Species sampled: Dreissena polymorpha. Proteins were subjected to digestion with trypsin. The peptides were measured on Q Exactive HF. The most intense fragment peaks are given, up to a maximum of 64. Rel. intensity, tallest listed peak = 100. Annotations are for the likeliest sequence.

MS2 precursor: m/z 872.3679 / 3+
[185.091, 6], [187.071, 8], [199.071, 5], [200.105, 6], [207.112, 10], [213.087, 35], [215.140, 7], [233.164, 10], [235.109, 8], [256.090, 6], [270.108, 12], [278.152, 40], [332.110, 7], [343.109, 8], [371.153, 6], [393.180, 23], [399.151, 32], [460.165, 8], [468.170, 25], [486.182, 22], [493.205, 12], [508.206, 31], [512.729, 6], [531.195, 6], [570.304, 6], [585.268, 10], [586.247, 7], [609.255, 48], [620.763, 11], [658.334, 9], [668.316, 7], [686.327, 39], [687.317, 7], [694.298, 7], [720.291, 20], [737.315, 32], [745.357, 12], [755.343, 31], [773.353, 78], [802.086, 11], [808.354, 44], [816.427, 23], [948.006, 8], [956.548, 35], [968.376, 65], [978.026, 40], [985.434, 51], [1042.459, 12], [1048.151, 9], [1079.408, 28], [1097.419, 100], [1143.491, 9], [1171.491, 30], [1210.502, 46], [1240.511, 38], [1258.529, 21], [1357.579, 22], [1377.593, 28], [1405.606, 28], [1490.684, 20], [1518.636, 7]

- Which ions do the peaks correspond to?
  int(SP): 185.091
int(AD): 187.071
int(AQ): 200.105
int(SF-CO): 207.112
int(PD): 213.087
int(SF): 235.109
int(PDG): 270.108
y2: 278.152
int(TDD): 332.110
y3: 393.180
int(PDGE): 399.151
int(QTDD): 460.165
int(PDGES): 486.182
y4: 508.206
b11-H2O^2+: 512.729
b6: 585.268
b12^2+: 586.247
y5: 609.255
b13-H2O^2+: 620.763
b7-H2O: 668.316
b7: 686.327
b14-H2O^2+: 694.298
y6-NH3: 720.291
y6: 737.315
a8: 745.357
b8-H2O: 755.343
b8: 773.353
y7: 808.354
y8: 968.376
b10: 985.434
b11: 1042.459
y9-H2O: 1079.408
y9: 1097.419
b12: 1171.491
y10: 1210.502
b13-H2O: 1240.511
b13: 1258.529
y11: 1357.579
b14: 1405.606

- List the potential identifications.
  * GADRNATSPDGESFIEC(cam)AQTDDMK (prob. 99%)

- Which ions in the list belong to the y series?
  y2, y3, y4, y5, y6, y7, y8, y9, y10 and y11.